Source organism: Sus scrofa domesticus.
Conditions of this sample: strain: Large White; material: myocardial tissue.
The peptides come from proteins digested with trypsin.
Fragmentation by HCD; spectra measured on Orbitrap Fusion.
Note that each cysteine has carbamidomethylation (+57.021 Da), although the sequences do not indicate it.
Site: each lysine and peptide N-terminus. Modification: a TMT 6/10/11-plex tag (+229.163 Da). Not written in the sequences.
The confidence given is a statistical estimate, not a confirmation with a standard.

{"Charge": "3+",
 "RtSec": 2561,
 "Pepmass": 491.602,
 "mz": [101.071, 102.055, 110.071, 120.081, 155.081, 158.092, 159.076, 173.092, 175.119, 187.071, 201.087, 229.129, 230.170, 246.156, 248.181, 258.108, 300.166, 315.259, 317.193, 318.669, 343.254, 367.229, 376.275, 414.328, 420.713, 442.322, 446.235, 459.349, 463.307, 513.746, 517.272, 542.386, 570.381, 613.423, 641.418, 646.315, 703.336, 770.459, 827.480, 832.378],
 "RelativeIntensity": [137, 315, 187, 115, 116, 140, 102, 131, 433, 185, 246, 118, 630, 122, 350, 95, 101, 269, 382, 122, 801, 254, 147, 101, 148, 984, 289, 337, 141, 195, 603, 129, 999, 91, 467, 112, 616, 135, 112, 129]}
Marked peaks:
175.119: y1 +R
246.156: y2 +A
317.193: y3 +A
446.235: y4 +E
517.272: y5 +A
646.315: y6 +E
703.336: y7 +G
832.378: y8 +E
343.254: b1 +I
442.322: b2 +V
570.381: b3 +Q
641.418: b4 +A
770.459: b5 +E
827.480: b6 +G
158.092: y1-NH3
229.129: y2-NH3
300.166: y3-NH3
315.259: a1
414.328: a2
542.386: a3
613.423: a4
159.076: internal EG-CO
173.092: internal AE-CO
187.071: internal EG
201.087: internal AE
258.108: internal AEG
101.071: immonium Q
102.055: immonium E
230.170: whole tag
Call: IVQAEGEAEAAR (almost certain)
Calculated monoisotopic mass: 1471.7834 Da
Matched intensity: 81%
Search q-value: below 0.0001
Observed mass: 1471.784 Da